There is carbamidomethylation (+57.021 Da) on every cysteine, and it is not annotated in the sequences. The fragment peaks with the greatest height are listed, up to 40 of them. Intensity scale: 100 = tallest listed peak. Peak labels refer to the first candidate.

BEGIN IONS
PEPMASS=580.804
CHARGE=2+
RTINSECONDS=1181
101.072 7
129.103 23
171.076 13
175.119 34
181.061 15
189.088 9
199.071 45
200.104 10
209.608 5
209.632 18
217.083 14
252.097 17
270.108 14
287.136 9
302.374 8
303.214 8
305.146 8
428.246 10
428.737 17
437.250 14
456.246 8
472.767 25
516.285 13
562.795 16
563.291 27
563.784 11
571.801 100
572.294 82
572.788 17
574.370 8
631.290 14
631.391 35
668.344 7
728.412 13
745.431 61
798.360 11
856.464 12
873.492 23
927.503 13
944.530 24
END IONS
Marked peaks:
imm(Q): 101.072
y1: 175.119
a2: 189.088
b2-H2O: 199.071
internal AQ: 200.104
b2: 217.083
b3-H2O: 270.108
internal SAQ: 287.136
y2: 303.214
y8-H2O^2: 428.246
y8-NH3^2: 428.737
y8^2: 437.250
y9^2: 472.767
y10^2: 516.285
precursor-H2O^2: 571.801
precursor-NH3^2: 572.294
y5: 574.370
y6: 631.391
y7-NH3: 728.412
y7: 745.431
y8-NH3: 856.464
y8: 873.492
y9-NH3: 927.503
y9: 944.530
Assignment: [Acetyl]-SSAQNGSALKR, probability 99%
Modifications: acetylation on the N-terminus | Molecular formula: C46H81N17O18 | Bond coverage: 8 of 10 | From protein: Serine/threonine-protein kinase MRCK alpha (CDC42BPA, Q5VT25) | Location: 1638-1648 | Neutral mass: 1159.593 Da | Stretches of unproven order: S7-L9

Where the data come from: Taxonomy: Homo sapiens. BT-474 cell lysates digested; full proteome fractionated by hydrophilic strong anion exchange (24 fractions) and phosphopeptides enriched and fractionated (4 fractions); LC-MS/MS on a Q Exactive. Sample conditions: material: cultured breast cancer cells. Digestion was done with trypsin. Fragmentation type: HCD.